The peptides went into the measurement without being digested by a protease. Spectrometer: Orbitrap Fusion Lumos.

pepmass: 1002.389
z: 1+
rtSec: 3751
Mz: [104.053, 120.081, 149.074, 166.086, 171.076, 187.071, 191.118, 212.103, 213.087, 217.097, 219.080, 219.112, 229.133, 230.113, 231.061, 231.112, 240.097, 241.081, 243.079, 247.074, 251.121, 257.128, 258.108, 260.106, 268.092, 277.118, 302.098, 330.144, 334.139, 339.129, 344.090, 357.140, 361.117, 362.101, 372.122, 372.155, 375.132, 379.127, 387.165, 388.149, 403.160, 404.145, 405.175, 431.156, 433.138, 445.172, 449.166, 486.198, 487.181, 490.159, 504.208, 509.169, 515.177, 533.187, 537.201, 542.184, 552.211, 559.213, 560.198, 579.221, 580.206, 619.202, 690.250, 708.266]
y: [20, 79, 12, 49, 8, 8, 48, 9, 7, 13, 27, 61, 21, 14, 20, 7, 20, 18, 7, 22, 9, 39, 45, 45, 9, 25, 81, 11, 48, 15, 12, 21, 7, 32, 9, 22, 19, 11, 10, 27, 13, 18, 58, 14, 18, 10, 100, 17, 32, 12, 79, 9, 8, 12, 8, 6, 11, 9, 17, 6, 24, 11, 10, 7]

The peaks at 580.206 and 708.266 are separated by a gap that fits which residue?
The peaks are 128.060 apart, matching glutamine (Q) with residue mass 128.059.

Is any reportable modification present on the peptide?
No.

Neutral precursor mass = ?
Subtract 1.00728 from the m/z and multiply the result by 1: 1001.382 Da.

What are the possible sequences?
* FADDMQEF	0.99

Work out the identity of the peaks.
imm(M)	104.053
imm(F)	120.081
y1	166.086
a2	191.118
b2	219.112
y2-H2O	277.118
internal-ADD	302.098
b3	334.139
internal-DDM	362.101
internal-DMQ	375.132
y3-H2O	405.175
b4-H2O	431.156
internal-ADDM	433.138
b4	449.166
internal-DDMQ	490.159
y4-NH3	537.201
a5	552.211
b5	580.206
b6-H2O	690.250
b6	708.266

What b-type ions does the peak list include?
b2, b3, b4, b5 and b6.

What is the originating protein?
S-adenosylhomocysteine hydrolase-like protein 1 (AHCYL1, O43865), residues 44 to 51.

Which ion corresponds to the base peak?
m/z 449.166 is assigned as b4, that is, the first 4 residues (FADD), charge 1+.